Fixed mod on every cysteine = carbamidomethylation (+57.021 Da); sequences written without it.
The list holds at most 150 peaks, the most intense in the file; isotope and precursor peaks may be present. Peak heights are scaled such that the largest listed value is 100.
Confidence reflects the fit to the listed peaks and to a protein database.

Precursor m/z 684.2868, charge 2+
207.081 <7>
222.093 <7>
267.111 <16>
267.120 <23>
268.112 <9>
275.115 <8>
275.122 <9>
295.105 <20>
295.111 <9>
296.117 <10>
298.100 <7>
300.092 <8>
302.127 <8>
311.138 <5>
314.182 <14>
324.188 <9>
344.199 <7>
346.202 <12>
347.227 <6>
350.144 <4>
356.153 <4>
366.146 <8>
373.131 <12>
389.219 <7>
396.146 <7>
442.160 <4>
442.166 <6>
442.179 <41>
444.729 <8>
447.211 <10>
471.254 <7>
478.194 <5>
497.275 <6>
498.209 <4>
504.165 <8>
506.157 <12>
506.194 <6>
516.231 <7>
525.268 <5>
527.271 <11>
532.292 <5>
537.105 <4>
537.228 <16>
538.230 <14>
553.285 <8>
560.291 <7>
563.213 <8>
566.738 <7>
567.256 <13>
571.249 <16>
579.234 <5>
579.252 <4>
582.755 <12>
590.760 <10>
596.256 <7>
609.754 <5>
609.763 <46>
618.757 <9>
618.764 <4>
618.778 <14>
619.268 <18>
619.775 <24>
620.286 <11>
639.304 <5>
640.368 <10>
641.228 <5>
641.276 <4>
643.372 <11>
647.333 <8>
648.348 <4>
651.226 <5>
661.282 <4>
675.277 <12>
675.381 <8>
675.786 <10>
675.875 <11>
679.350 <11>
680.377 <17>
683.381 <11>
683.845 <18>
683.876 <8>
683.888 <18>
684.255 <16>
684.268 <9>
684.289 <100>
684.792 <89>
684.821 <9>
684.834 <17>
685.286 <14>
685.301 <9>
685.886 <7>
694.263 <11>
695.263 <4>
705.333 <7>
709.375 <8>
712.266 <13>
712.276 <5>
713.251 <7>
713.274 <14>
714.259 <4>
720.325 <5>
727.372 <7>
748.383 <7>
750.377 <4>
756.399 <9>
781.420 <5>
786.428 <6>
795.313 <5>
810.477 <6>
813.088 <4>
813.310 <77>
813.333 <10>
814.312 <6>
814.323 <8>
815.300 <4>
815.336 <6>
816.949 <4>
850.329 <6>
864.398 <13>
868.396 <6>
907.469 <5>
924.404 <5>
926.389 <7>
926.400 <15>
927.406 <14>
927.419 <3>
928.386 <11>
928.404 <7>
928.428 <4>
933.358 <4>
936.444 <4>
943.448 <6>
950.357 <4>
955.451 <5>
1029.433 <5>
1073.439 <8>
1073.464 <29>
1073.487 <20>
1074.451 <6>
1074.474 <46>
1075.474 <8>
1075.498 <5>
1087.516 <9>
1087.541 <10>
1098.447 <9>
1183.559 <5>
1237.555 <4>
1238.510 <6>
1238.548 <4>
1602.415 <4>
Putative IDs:
1) MYFLTAHHCGM	99%
Mods: only the fixed ones | Elemental formula: C60H86N16O15S3 | Monoisotopic mass: 1366.5621 Da | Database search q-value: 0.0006 | Protein: Protease 1 (P15636) | Cleavage: one end was not made by the enzyme | Order not fixed by the main ion series: H8-C9
What each peak is:
- y2, 207.081
- y4, 504.165
- y5, 641.228
- y6, 712.266
- y7, 813.310
- y8, 926.400
- y9, 1073.464
- y9²⁺, 537.228
- y10²⁺, 618.778
- b2, 295.111
- b3, 442.179
- b7, 864.398
- b10²⁺, 609.763
- y7-H2O, 795.313
- a2, 267.120
- prec-H2O²⁺, 675.277
- prec²⁺, 684.289
- internal TAHH, 447.211
- internal AHHC, 506.194
- internal YFLT, 525.268
- prec²⁺ 13C, 684.792
- y7 13C, 814.312
- y8 13C, 927.406
- y8 13C2, 928.404

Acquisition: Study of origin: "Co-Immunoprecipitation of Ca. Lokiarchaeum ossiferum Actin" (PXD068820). Material from Candidatus Lokiarchaeum ossiferum was analysed. Conditions of this sample: material: formaldehyde-crosslinked cell lysate; treatment: anti-Lokiactin antibody pull-down; extract: immunoprecipitation, on-bead digest. The digest was prepared with trypsin. The peptides were measured on timsTOF HT.